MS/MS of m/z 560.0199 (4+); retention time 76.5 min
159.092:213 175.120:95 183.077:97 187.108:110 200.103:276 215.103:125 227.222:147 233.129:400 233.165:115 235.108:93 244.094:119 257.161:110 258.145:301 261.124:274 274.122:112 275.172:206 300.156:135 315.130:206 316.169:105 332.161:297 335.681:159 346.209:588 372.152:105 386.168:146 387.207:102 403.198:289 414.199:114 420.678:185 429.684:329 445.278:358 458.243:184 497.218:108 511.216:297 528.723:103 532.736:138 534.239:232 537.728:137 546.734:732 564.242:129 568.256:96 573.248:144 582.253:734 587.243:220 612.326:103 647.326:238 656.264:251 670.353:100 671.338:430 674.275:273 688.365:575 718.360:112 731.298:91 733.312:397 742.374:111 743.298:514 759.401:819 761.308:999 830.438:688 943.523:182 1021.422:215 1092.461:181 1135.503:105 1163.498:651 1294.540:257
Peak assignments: y2 +QK 275.172 | y3 +A 346.209 | y4 +V 445.278 | y6 +QD 688.365 | y7 +A 759.401 | y8 +A 830.438 | y9 +L 943.523 | b5 587.243 | b6 +S 674.275 | b7 +S 761.308 | b8^2 +P 429.684 | b9 +Y 1021.422 | b9^2 511.216 | b10 +A 1092.461 | b10^2 546.734 | b11 +A 1163.498 | b11^2 582.253 | b12 +M 1294.540 | y2-H2O 257.161 | y2-NH3 258.145 | y6-H2O 670.353 | y6-NH3 671.338 | y6-H2O^2 335.681 | y7-NH3 742.374 | b6-H2O 656.264 | b7-H2O 743.298 | b7-H2O^2 372.152 | b8-H2O^2 420.678 | b10-H2O^2 537.728 | b11-H2O^2 573.248 | a7 733.312 | a11 1135.503 | int(DV-CO) 187.108 | int(AQ) 200.103 | int(DV) 215.103 | int(PY-CO) 233.129 | int(YA) 235.108 | int(QD) 244.094 | int(PY) 261.124 | int(AAM) 274.122 | int(AQD) 315.130 | int(AML) 316.169 | int(PYA) 332.161 | int(AAQD) 386.168 | int(AAML) 387.207 | int(PYAA) 403.198 | int(AQDV) 414.199 | int(PYAAM) 534.239 | int(PYAAML) 647.326
ID: ADRDESSPYAAMLAAQDVAQK
Probability correct: 0.99
Other contenders: none found
Error: +3.3 ppm
Matched intensity: 89%
Backbone bonds with an ion: 14 of 20
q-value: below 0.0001
Source protein: Small ribosomal subunit protein uS11 (rps14, Q6PBW3)
Protein positions: 64-84
Protein's organism: Danio rerio
Stretches of unproven order: A1-E5, Q16-D17, Q20-K21

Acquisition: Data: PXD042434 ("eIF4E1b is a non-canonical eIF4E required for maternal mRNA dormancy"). organism=Danio rerio. Proteins were digested with trypsin. Fragment ions were generated by HCD.